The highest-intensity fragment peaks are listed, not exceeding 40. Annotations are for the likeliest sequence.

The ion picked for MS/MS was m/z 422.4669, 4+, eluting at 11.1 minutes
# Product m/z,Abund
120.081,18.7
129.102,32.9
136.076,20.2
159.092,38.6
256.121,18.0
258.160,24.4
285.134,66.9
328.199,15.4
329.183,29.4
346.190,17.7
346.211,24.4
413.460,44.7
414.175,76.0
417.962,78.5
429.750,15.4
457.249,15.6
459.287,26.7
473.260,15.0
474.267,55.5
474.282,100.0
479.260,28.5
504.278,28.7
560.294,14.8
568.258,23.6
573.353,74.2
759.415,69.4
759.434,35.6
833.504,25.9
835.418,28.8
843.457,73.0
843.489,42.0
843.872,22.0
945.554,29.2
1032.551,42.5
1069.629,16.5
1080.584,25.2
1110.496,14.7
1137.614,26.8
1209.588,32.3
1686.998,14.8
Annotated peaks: 474.28 (y5), 573.35 (y6), 759.43 (y7), 429.75 (y8^2), 473.26 (y9^2), 1032.55 (y10), 560.29 (y11^2), 285.13 (b2), 414.18 (b3), 256.12 (b4^2), 568.26 (b5), 129.10 (y1-H2O), 457.25 (y5-NH3), 417.96 (precursor-H2O^4), 120.08 (Imm-F), 159.09 (Imm-W)
Call: FHEPGSSSVWVGGRGK
Confidence: good
Other possibilities: none
Elemental formula: C75H111N23O22 | Calculated monoisotopic mass: 1685.8274 Da | Error: +6.6 ppm | Explained intensity: 48% | Bonds covered: 10 of 15 | From protein: Semaphorin-7A (SEMA7A, O75326) | Neutral mass: 1685.838 Da

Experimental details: Sample: Homo sapiens. Sample conditions: run type: fraction series; strain: IHW09052; material: HLA-homozygous B lymphoblastoid cells; medium: RPMI with 15% fetal bovine serum and sodium pyruvate; extract: HLA-DQ-bound peptides (SPVL3 antibody affinity eluate); fraction: RP-HPLC fraction 19. Digestion enzyme: none used. Acquired on TripleTOF 5600.